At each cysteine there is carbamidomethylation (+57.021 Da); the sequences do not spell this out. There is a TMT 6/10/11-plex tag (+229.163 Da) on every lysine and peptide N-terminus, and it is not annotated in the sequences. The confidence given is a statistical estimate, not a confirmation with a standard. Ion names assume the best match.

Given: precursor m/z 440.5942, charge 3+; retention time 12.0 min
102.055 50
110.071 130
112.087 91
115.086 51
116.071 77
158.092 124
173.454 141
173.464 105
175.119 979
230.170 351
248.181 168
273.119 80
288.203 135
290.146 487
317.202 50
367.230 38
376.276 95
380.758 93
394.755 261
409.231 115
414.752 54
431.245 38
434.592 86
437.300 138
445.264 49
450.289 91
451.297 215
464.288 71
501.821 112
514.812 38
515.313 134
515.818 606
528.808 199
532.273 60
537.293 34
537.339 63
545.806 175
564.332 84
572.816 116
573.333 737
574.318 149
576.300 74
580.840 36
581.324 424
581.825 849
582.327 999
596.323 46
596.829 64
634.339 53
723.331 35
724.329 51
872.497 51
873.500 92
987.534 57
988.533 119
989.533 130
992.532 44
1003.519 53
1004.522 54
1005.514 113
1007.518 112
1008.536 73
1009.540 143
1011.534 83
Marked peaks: 175.119 [y1 +R], 290.146 [y2 +D], 532.273 [y4 +LE], 445.264 [y5(2+) +K], 317.202 [b1 +S], 431.245 [b2 +N], 394.755 [b3(2+) +K], 451.297 [b4(2+) +L], 515.818 [b5(2+) +E], 573.333 [b6(2+) +D], 158.092 [y1-NH3], 273.119 [y2-NH3], 872.497 [y5-NH3], 434.592 [precursor-H2O(3+)], 102.055 [imm. E], 112.087 [imm. R-NH3], 230.170 [intact tag]
Hits:
- SNKLEDR 0.99
Modifications: only the fixed ones
Molecular formula: C50[13C]8H100N14[15N]2O18
Theoretical neutral mass: 1318.7611 Da
Error: -0.2 ppm
Explained intensity: 41%
Protein's organism: Homo sapiens
Residues whose order the peaks leave open: none

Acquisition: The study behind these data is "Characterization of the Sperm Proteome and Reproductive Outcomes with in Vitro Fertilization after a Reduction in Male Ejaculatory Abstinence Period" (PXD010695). The sample originates from Homo sapiens. Conditions of this sample: material: sperm from semen; clinical group: normal. Protease: trypsin. Which instrument and fragmentation? Orbitrap Fusion and HCD.